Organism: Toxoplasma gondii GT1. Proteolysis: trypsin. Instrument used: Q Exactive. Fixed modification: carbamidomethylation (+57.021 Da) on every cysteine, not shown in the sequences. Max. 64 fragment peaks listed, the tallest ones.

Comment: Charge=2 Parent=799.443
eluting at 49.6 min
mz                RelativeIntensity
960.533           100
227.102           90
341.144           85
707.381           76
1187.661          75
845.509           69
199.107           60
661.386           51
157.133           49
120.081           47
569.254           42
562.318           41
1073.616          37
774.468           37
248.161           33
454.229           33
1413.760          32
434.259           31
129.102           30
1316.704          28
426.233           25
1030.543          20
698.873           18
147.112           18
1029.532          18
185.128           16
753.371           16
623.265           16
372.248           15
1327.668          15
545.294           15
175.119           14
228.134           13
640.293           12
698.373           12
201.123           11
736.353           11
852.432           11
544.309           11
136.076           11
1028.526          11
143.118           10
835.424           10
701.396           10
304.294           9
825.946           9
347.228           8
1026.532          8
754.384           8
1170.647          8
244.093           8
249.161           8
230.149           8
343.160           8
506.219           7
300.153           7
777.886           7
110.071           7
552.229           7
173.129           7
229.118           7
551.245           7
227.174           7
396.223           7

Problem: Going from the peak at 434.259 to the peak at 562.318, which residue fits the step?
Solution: The spacing of 128.059 matches glutamine (Q), whose residue mass is 128.059.

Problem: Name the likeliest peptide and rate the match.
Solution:
1. AIPENLDALVQSVTK - confident, 99%

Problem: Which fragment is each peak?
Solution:
129.102  y1-H2O
147.112  y1
157.133  a2
173.129  VT-CO internal
185.128  b2
199.107  PE-CO internal
201.123  VT internal
227.102  PE internal
228.134  NL internal
229.118  LD internal
230.149  y2-H2O
244.093  EN internal
248.161  y2
300.153  LDA internal
341.144  PEN internal
343.160  NLD internal
347.228  y3
434.259  y4
454.229  IPEN internal
544.309  y5-H2O
545.294  y5-NH3
562.318  y5
569.254  PENLD internal
640.293  PENLDA internal
661.386  y6
698.373  y13-H2O^2
698.873  y13-NH3^2
707.381  y13^2
736.353  b7-NH3
753.371  b7
774.468  y7
845.509  y8
960.533  y9
1073.616  y10
1187.661  y11
1316.704  y12
1413.760  y13